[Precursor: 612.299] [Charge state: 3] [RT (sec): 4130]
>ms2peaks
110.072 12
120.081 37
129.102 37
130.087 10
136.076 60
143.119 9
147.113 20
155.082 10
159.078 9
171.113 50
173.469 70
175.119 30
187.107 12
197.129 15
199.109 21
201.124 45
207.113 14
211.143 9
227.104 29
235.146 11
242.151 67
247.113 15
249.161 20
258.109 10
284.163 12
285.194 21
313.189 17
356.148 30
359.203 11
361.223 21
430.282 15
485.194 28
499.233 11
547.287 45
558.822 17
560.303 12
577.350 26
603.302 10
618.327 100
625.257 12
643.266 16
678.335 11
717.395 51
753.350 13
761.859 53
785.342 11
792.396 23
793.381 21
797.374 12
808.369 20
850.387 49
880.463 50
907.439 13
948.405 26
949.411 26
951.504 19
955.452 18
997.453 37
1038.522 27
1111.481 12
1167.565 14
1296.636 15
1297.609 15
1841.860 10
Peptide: LGAAPEEESAYVAGEK[Carboxymethyl]R (prob. 0.75)
Observed mass: 1833.875 Da
Ion assignments:
y1: 175.119
y2: 361.223
y4: 547.287
y5: 618.327
y6: 717.395
y6++: 359.203
y7: 880.463
y8: 951.504
y9: 1038.522
y10: 1167.565
y11: 1296.636
y13++: 761.859
b2: 171.113
b3: 242.151
b4: 313.189
b8: 797.374
b10: 955.452
y13-NH3++: 753.350
a2: 143.119
a4: 285.194
SA internal: 159.078
PE-CO internal: 199.109
PE internal: 227.104
AGE internal: 258.109
PEE internal: 356.148
PEEE internal: 485.194
PEEESA internal: 643.266
immonium Y: 136.076

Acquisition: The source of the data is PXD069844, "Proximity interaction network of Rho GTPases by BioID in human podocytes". This sample is of Homo sapiens origin. Recorded for this sample: material: immortalized podocytes, streptavidin pulldown; treatment: BioID bait Cdc42; genotype: wild type. Digested with trypsin. Recorded on Orbitrap Fusion.